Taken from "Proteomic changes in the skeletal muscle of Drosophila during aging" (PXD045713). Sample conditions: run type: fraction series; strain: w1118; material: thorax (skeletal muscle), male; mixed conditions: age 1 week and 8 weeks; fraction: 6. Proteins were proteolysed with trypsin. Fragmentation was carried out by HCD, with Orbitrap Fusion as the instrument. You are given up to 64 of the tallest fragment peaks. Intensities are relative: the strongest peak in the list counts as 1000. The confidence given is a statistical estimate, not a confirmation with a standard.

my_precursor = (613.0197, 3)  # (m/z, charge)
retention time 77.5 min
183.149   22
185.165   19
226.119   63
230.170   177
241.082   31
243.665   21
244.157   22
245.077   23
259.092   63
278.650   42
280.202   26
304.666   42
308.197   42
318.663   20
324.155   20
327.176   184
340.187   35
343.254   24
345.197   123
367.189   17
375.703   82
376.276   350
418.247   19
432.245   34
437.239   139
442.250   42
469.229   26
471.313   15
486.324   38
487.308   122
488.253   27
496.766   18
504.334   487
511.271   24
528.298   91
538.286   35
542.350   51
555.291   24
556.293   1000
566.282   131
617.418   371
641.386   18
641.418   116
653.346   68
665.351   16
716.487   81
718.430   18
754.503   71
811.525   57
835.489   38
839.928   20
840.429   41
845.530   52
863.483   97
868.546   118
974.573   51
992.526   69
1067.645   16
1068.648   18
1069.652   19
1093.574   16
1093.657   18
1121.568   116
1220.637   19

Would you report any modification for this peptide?
Yes, it is modified: a TMT 6/10/11-plex tag on the N-terminus and a TMT 6/10/11-plex tag on K12.

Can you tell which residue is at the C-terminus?
K (lysine).

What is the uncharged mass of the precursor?
Result 1836.037 Da; calc: (m/z − 1.00728) × 3.

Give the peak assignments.
mz,ion
230.17,cleaved tag
241.08,int. EE-H2O
244.16,y2-NH3++
259.09,int. EE
308.20,int. PPI
340.19,int. PIE
345.20,b1+
376.28,y1+
437.24,int. PPIE
442.25,b2+
469.23,int. PIEE
486.32,y2-H2O+
487.31,y2-NH3+
504.33,y2+
528.30,a3+
538.29,b3-H2O+
556.29,b3+
566.28,int. PPIEE
617.42,y3+
641.39,y9++
653.35,b4+
665.35,int. PPIEEV
716.49,y4+
835.49,a6+
845.53,y5+
863.48,b6+
974.57,y6+
992.53,b7+
1069.65,y7-H2O+
1093.57,a8+
1121.57,b8+
1220.64,b9+

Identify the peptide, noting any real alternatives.
* (+229.16)-DPNPPIEEVIQK(+229.16) (very high)

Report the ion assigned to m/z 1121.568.
The m/z 1121.568 peak is b8+, meaning the first 8 residues (DPNPPIEE), charge 1+.

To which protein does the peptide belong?
Importin subunit alpha (Kap-alpha1, O76521), residues 125 to 136.

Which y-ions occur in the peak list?
y1, y2, y3, y4, y5, y6 and y9.

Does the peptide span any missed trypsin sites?
Zero missed sites.